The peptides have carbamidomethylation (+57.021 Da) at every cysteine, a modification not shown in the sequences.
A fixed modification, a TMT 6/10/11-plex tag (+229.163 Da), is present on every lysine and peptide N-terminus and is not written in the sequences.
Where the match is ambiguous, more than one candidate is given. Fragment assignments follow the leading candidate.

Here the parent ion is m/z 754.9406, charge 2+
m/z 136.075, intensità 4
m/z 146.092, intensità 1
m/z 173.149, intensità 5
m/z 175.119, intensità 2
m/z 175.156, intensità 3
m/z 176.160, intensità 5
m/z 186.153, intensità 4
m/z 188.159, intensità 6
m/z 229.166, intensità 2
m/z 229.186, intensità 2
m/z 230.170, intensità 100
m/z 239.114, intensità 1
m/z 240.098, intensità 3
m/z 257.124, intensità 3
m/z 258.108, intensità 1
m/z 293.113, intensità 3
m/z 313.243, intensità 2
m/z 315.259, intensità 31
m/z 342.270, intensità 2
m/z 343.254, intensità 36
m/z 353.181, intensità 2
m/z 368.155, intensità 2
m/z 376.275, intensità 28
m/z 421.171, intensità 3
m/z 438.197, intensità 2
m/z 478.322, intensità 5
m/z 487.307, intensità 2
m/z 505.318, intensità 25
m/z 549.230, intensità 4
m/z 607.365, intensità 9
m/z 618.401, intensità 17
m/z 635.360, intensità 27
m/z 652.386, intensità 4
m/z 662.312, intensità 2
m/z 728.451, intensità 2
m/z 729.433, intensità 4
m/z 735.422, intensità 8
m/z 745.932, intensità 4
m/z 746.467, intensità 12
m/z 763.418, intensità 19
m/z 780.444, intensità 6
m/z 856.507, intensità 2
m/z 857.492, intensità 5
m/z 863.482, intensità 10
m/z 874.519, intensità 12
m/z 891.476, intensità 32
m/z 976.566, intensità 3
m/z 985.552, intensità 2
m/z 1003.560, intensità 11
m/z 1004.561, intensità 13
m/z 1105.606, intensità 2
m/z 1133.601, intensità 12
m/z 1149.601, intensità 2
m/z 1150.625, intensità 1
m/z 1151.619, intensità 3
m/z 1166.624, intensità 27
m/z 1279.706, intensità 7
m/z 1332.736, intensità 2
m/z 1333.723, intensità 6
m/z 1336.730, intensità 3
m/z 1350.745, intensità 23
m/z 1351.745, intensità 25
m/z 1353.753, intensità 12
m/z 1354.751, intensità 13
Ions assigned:
mz,ion
376.275,y1
505.318,y2
618.401,y3
746.467,y4
874.519,y5
1003.560,y6
1166.624,y7
343.254,b1
635.360,b3
763.418,b4
891.476,b5
1004.561,b6
1133.601,b7
487.307,y2-H2O
728.451,y4-H2O
729.433,y4-NH3
856.507,y5-H2O
857.492,y5-NH3
985.552,y6-H2O
1149.601,y7-NH3
315.259,a1
478.322,a2
607.365,a3
735.422,a4
863.482,a5
976.566,a6
1105.606,a7
745.932,precursor-H2O++
240.098,internal EQ-H2O
257.124,internal QQ
258.108,internal EQ
293.113,internal YE
421.171,internal YEQ
549.230,internal YEQQ
136.075,imm. Y
230.170,tag ion
Candidates, best first:
1. IYEQQIEK | 99%
Molecular formula: C63[13C]8H115N13[15N]2O20
Theoretical neutral mass: 1507.8652 Da
Backbone bonds with an ion: 7 of 7
Species: Drosophila melanogaster
Order not fixed by the main ion series: none

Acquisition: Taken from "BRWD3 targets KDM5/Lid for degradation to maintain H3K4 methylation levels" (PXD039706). Sample species: Drosophila melanogaster. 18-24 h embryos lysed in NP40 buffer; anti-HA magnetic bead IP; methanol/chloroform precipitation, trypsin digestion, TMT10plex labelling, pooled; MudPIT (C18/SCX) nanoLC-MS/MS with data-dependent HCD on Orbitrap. Recorded for this sample: material: embryos; time: 18-24 h after egg laying; extract: anti-HA immunoprecipitation; mixed conditions: BRWD3-HA IP and Oregon-R control IP, 3 replicates each. Digestion protease: trypsin. Spectra were recorded on Orbitrap Fusion using HCD fragmentation.